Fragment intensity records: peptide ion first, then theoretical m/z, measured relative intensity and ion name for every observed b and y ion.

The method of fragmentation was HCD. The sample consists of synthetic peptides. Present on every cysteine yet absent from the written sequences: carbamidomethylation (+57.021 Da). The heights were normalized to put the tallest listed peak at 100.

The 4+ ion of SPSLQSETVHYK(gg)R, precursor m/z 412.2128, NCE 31
(175.1190,22) y1
(185.0921,39) b2
(272.1241,29) b3
(359.1932,80) y4++
(385.2082,21) b4
(408.7274,21) y5++
(417.2568,18) y2
(459.2512,42) y6++
(513.2667,10) b5
(523.7725,16) y7++
(567.2885,53) y8++
(580.3202,69) y3
(717.3791,100) y4
(816.4475,29) y5
(917.4952,11) y6

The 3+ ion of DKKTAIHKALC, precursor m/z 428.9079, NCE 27
(179.0485,100) y1
(244.1292,12) b2
(292.1326,9) y2
(314.6654,38) y5++
(371.2074,9) y6++
(397.7296,9) b7++
(406.7260,3) y7++
(457.2498,21) y8++
(461.7771,9) b8++
(491.2646,24) y4
(497.2956,24) b9++
(521.2973,74) y9++
(544.3090,9) b5
(553.8376,44) b10++
(628.3235,35) y5
(657.3930,6) b6
(812.4447,6) y7
(913.4924,3) y8

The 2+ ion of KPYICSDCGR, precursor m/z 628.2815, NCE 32
(175.1190,8) y1
(226.1550,32) b2
(232.1404,2) y2
(377.6340,1) y6++
(389.2183,14) b3
(392.1711,49) y3
(434.1760,1) y7++
(502.3024,14) b4
(515.7077,4) y8++
(564.2341,75) y9++
(594.2300,21) y5
(662.3331,5) b5
(754.2607,76) y6
(864.3920,12) b7
(867.3447,68) y7
(1030.4081,70) y8
(1127.4608,100) y9

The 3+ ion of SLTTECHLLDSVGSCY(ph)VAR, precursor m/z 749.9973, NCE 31
(175.1190,13) y1
(201.1234,33) b2
(246.1561,8) y2
(302.1711,7) b3
(345.2245,6) y3
(374.6460,14) y5++
(418.1620,10) y6++
(446.6728,7) y7++
(496.2070,2) y8++
(588.2542,21) y4
(748.2848,26) y5
(778.8500,2) y13++
(829.3509,2) b7
(835.3168,25) y6
(858.8653,2) y14++
(892.3383,100) y7
(942.4349,8) b8
(973.9105,10) y16++
(991.4067,10) y8
(1024.4343,22) y17++
(1055.5190,8) b9
(1078.4387,19) y9
(1170.5459,8) b10
(1193.4657,15) y10
(1257.5780,7) b11
(1306.5497,8) y11
(1419.6338,5) y12

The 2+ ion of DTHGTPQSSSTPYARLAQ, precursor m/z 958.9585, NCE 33
(147.0764,7) y1
(218.1135,4) y2
(354.1408,53) b3
(411.1623,70) b4
(487.2987,7) y4
(512.2100,100) b5
(558.3358,7) y5
(609.2627,1) b6
(703.3572,10) y13++
(721.3992,2) y6
(737.3213,7) b7
(753.8810,3) y14++
(793.8633,4) b15++
(818.4519,49) y7
(824.3533,2) b8
(850.4053,5) b16++
(850.9212,33) y16++
(885.9239,7) b17++
(901.4450,10) y17++
(919.4996,15) y8
(1006.5316,16) y9
(1093.5636,20) y10
(1099.4651,3) b11
(1180.5957,30) y11
(1308.6543,8) y12
(1405.7070,100) y13
(1506.7546,6) y14
(1563.7761,11) y15

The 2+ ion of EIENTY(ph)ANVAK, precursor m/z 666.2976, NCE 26
(147.1128,20) y1
(218.1499,59) y2
(243.1339,46) b2
(317.2183,14) y3
(372.1765,16) b3
(423.6915,24) y7++
(431.2613,20) y4
(480.7130,34) y8++
(486.2195,5) b4
(502.2984,44) y5
(545.2343,36) y9++
(587.2672,6) b5
(601.7763,7) y10++
(745.3280,81) y6
(846.3757,76) y7
(960.4186,100) y8
(1015.3768,2) b8
(1089.4612,63) y9
(1114.4452,2) b9

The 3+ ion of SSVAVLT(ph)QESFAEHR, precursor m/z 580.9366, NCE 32
(175.0713,51) b2
(175.1190,41) y1
(274.1397,40) b3
(312.1779,56) y2
(330.1666,18) y5++
(345.1768,40) b4
(441.2205,40) y3
(512.2576,52) y4
(649.2823,17) y10++
(659.3260,40) y5
(698.8165,19) y11++
(734.3350,49) y12++
(746.3580,100) y6
(875.4006,87) y7
(1003.4592,42) y8

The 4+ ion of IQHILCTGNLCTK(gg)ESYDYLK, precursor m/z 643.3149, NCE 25
(147.1128,27) y1
(242.1499,14) b2
(260.1969,13) y2
(303.1921,15) b5++
(379.2088,17) b3
(383.2074,25) b6++
(423.2602,11) y3
(433.7313,12) b7++
(462.2420,11) b8++
(492.2929,38) b4
(519.2635,23) b9++
(538.2871,21) y4
(575.8055,19) b10++
(580.2852,16) y8++
(605.3770,38) b5
(630.8090,20) y9++
(655.9609,16) y15+++
(701.3505,38) y5
(706.3447,11) b12++
(710.8243,54) y10++
(765.4076,26) b6
(767.3663,44) y11++
(777.0366,18) y18+++
(788.3825,62) y6
(819.7228,17) y19+++
(824.3878,43) y12++
(852.8985,83) y13++
(903.4224,100) y14++
(917.4251,64) y7
(983.4377,43) y15++
(1037.5197,19) b9
(1159.5630,9) y8
(1260.6107,12) y9